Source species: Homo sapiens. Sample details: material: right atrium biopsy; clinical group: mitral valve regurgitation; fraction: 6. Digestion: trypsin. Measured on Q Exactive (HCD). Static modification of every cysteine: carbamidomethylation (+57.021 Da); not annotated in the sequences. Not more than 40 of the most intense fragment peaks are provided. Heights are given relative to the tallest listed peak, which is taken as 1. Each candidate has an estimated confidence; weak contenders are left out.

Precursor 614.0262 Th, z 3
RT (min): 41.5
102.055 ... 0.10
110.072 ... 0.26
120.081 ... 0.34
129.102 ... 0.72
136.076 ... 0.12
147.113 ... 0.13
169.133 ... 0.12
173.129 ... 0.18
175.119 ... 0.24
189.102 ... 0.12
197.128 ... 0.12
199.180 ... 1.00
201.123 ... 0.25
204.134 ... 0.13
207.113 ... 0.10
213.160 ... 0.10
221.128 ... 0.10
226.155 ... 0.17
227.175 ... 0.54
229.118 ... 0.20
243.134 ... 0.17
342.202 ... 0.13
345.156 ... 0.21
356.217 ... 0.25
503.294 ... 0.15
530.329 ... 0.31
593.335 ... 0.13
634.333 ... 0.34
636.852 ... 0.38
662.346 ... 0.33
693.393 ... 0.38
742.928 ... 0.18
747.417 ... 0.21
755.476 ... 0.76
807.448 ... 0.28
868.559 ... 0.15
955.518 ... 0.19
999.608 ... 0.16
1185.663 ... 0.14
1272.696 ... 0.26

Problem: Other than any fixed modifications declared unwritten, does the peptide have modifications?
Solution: No, none.

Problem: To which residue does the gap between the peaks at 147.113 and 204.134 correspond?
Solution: The spacing of 57.021 matches glycine (G), whose residue mass is 57.021.

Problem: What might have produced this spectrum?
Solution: LLEVLSGEMLPKPTKGK
Match probability: 99%

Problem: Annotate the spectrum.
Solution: 199.180 (a2), 755.476 (y7), 129.102 (y1-H2O), 227.175 (b2), 693.393 (y13++), 636.852 (y12++), 530.329 (y5), 807.448 (y15++), 1272.696 (y12), 356.217 (b3), 201.123 (LS internal), 229.118 (EV internal), 173.129 (LS-CO internal), 742.928 (y14++), 226.155 (PK internal), 243.134 (LE internal), 999.608 (y9), 868.559 (y8), 1185.663 (y11), 593.335 (y11++), 204.134 (y2), 342.202 (LEV internal), 147.113 (y1), 102.055 (E immonium), 213.160 (VL internal)

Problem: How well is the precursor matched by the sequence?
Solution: A theoretical m/z of 614.0253 puts the error at +1.5 ppm.